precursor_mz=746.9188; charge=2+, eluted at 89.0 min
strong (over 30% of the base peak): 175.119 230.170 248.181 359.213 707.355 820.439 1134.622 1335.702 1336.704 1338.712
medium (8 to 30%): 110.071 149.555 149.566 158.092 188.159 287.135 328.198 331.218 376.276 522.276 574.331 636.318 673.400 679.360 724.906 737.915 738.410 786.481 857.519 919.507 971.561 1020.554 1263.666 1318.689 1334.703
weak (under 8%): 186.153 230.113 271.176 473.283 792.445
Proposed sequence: [+229.1629]-EYNALVTQGLR [very high]
Mods: a TMT 6/10/11-plex tag on the N-terminus
Molecular formula: C63[13C]4H110N17[15N]O20
Matched intensity: 67%
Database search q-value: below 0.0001
Order not shown by the fragments: Q8-L10
Explained peaks:
158.092 y1-NH3
175.119 y1
230.113 int. TQ
230.170 tag ion
271.176 y2-NH3
287.135 int. TQG
328.198 y3-NH3
331.218 a1
359.213 b1
473.283 y4
522.276 b2
574.331 y5
636.318 b3
673.400 y6
679.360 a4
707.355 b4
737.915 p-H2O++
738.410 p-NH3++
786.481 y7
792.445 a5
820.439 b5
857.519 y8
919.507 b6
971.561 y9
1020.554 b7
1134.622 y10

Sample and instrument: The sample material stems from Sus scrofa domesticus. Sample conditions: strain: Large White; material: myocardial tissue. The protease here was trypsin. Note that the data were acquired on Orbitrap Fusion with HCD fragmentation.